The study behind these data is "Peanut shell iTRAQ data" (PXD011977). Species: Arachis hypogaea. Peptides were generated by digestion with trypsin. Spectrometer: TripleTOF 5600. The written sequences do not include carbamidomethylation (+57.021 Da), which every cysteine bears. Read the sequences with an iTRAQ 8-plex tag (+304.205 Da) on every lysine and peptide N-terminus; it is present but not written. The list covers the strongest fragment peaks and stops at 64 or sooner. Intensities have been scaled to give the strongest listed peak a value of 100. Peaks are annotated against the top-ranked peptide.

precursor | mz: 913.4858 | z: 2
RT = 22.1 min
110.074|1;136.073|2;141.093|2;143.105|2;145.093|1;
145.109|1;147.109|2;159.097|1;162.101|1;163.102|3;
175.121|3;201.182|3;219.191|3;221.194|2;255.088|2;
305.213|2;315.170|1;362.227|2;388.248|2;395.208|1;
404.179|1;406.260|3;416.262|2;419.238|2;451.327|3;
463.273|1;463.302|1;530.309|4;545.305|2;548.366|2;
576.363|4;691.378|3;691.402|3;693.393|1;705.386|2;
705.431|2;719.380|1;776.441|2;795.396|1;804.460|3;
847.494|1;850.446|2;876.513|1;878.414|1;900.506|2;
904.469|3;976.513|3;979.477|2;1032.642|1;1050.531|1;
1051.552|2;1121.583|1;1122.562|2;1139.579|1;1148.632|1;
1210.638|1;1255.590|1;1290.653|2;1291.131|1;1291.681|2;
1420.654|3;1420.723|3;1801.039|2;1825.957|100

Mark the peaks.
175.121 [y1 +R], 416.262 [y3 +IQ], 545.305 [y4 +E], 850.446 [y7 +YAA], 979.477 [y8 +E], 1050.531 [y9 +A], 1420.723 [y13], 406.260 [b1 +T], 463.273 [b2 +G], 576.363 [b3 +I], 776.441 [b5 +EA], 847.494 [b6 +A], 976.513 [b7 +E], 1139.579 [b8 +Y], 1210.638 [b9 +A], 1121.583 [b8-H2O], 548.366 [a3], 904.469 [precursor-H2O++], 1825.957 [precursor], 136.073 [imm. Y], 305.213 [intact tag]

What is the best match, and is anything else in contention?
TGIEAAEYAAEIQR
Probability correct: 99%

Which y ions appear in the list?
y1, y3, y4, y7, y8, y9 and y13.

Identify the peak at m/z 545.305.
m/z 545.305, ion y4, the last 4 residues (EIQR), charge 1+.

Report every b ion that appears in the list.
b1, b2, b3, b5, b6, b7, b8 and b9.

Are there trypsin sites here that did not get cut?
Zero.